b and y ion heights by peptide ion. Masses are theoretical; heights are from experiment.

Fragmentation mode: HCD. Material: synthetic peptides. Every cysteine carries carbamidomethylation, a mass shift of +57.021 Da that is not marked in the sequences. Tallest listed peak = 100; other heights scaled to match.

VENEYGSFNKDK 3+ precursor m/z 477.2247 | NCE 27
- 665.799 100 (y11²⁺)
- 601.278 97 (y10²⁺)
- 229.118 47 (b2)
- 147.113 36 (y1)
- 795.400 34 (y7)
- 651.346 21 (y5)
- 958.463 20 (y8)
- 544.256 17 (y9²⁺)
- 479.735 10 (y8²⁺)
- 738.378 9 (y6)
- 343.161 8 (b3)

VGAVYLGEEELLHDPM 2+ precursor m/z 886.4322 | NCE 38
- 228.134 100 (b3)
- 157.097 42 (b2)
- 247.111 23 (y2)
- 499.197 23 (y4)
- 327.203 11 (b4)
- 362.138 9 (y3)
- 808.387 9 (y14²⁺)
- 1169.514 6 (y10)
- 612.281 5 (y5)
- 490.266 4 (b5)
- 1282.598 2 (y11)
- 854.408 2 (y7)
- 725.365 2 (y6)
- 1445.662 2 (y12)
- 983.450 2 (y8)
- 150.058 1 (y1)
- 918.457 1 (b9)

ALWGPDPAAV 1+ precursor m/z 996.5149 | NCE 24
- 626.314 100 (y7)
- 812.394 99 (y8)
- 879.436 78 (b9)
- 808.399 63 (b8)
- 569.293 46 (y6)
- 640.309 40 (b6)
- 357.213 32 (y4)
- 428.229 11 (b4)
- 371.208 6 (b3)
- 737.362 5 (b7)
- 525.282 3 (b5)
- 925.478 2 (y9)
- 472.240 1 (y5)

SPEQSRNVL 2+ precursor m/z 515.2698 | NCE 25
- 449.723 100 (b8²⁺)
- 471.754 73 (y8²⁺)
- 845.448 31 (y7)
- 400.188 29 (b7²⁺)
- 716.405 29 (y6)
- 588.346 27 (y5)
- 185.092 19 (b2)
- 799.369 19 (b7)
- 314.135 13 (b3)
- 442.193 10 (b4)
- 898.438 9 (b8)
- 132.102 9 (y1)
- 501.314 6 (y4)
- 423.227 5 (y7²⁺)
- 685.326 5 (b6)
- 231.170 4 (y2)
- 529.225 2 (b5)
- 942.500 1 (y8)
- 345.213 1 (y3)
- 343.167 1 (b6²⁺)
- 358.706 1 (y6²⁺)

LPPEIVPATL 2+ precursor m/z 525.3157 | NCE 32
- 649.392 100 (b6)
- 132.102 94 (y1)
- 233.150 73 (y2)
- 437.239 58 (b4)
- 817.482 39 (b8)
- 401.239 37 (y4)
- 550.324 24 (b5)
- 211.144 23 (b2)

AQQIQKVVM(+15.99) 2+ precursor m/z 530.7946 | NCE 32
- 166.053 100 (y1)
- 200.103 58 (b2)
- 265.122 36 (y2)
- 620.344 32 (y5)
- 328.162 31 (b3)
- 492.285 30 (y4)
- 733.428 28 (y6)
- 796.468 22 (b7)
- 861.486 17 (y7)
- 895.536 12 (b8)
- 441.246 9 (b4)
- 569.304 6 (b5)
- 697.399 5 (b6)
- 364.190 3 (y3)
- 349.203 2 (b6²⁺)
- 367.217 2 (y6²⁺)

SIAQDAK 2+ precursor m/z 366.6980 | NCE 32
- 532.273 100 (y5)
- 218.150 46 (y2)
- 333.177 34 (y3)
- 201.123 18 (b2)
- 147.113 13 (y1)
- 461.235 8 (y4)
- 515.246 2 (b5)
- 645.357 2 (y6)
- 323.182 1 (y6²⁺)

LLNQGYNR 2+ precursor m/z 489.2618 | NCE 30
- 751.348 100 (y6)
- 509.247 47 (y4)
- 175.119 37 (y1)
- 637.305 32 (y5)
- 227.175 28 (b2)
- 452.225 17 (y3)
- 319.156 14 (y5²⁺)

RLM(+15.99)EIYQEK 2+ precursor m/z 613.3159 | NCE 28
- 659.354 100 (b5)
- 822.418 93 (b6)
- 950.476 80 (b7)
- 147.113 74 (y1)
- 276.155 69 (y2)
- 1079.519 60 (b8)
- 546.270 46 (b4)
- 567.277 29 (y4)
- 404.214 21 (y3)
- 540.263 15 (b8²⁺)
- 411.713 14 (b6²⁺)
- 330.181 13 (b5²⁺)
- 680.361 12 (y5)
- 417.228 6 (b3)
- 475.742 5 (b7²⁺)
- 270.192 4 (b2)
- 405.206 3 (y6²⁺)
- 809.404 3 (y6)
- 1069.523 3 (y8)
- 273.639 2 (b4²⁺)
- 956.439 2 (y7)

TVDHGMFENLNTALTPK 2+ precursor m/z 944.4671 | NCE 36
- 244.166 100 (y2)
- 1031.425 38 (b9)
- 147.113 30 (y1)
- 345.213 24 (y3)
- 641.271 23 (b6)
- 510.231 23 (b5)
- 917.382 20 (b8)
- 453.209 18 (b4)
- 788.340 15 (b7)
- 1144.509 7 (b10)
- 1258.552 7 (b11)
- 201.123 6 (b2)
- 680.304 6 (b12²⁺)

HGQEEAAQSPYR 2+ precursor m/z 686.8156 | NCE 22
- 195.088 100 (b2)
- 1178.544 71 (y10)
- 1235.565 66 (y11)
- 522.267 41 (y4)
- 1050.485 38 (y9)
- 792.400 37 (y7)
- 921.442 34 (y8)
- 452.189 34 (b4)
- 721.363 30 (y6)
- 323.146 29 (b3)
- 581.231 29 (b5)
- 652.269 26 (b6)
- 618.286 25 (y11²⁺)
- 435.235 23 (y3)
- 650.326 19 (y5)
- 851.364 19 (b8)
- 938.396 17 (b9)
- 723.306 16 (b7)
- 589.775 9 (y10²⁺)
- 175.119 6 (y1)

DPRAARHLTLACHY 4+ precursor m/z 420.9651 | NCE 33
- 319.140 100 (y2)
- 550.208 49 (y4)
- 479.171 36 (y3)
- 402.715 34 (b7²⁺)
- 334.185 18 (b6²⁺)
- 663.292 18 (y5)
- 182.081 17 (y1)
- 340.190 12 (b9³⁺)
- 459.257 9 (b8²⁺)
- 275.608 8 (y4²⁺)
- 509.781 8 (b9²⁺)
- 268.812 6 (b7³⁺)
- 332.150 5 (y5²⁺)
- 764.340 3 (y6)
- 601.841 2 (b11²⁺)
- 667.363 2 (b6)
- 566.323 2 (b10²⁺)
- 369.188 1 (b3)
- 306.507 1 (b8³⁺)
- 522.609 1 (y13³⁺)
- 240.089 1 (y3²⁺)
- 382.673 1 (y6²⁺)
- 377.884 1 (b10³⁺)
- 213.087 1 (b2)

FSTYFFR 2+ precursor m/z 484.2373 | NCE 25
- 733.367 100 (y5)
- 820.399 66 (y6)
- 632.319 57 (y4)
- 469.256 44 (y3)
- 235.108 36 (b2)
- 322.187 9 (y2)
- 175.119 8 (y1)
- 316.663 5 (y4²⁺)
- 367.187 5 (y5²⁺)
- 410.703 2 (y6²⁺)

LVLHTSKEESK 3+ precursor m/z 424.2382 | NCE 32
- 147.113 100 (y1)
- 473.235 98 (y8²⁺)
- 808.405 95 (y7)
- 529.777 63 (y9²⁺)
- 234.145 42 (y2)
- 707.357 36 (y6)
- 213.160 30 (b2)
- 363.187 28 (y3)
- 579.312 25 (y10²⁺)
- 945.464 16 (y8)
- 492.230 14 (y4)
- 620.325 9 (y5)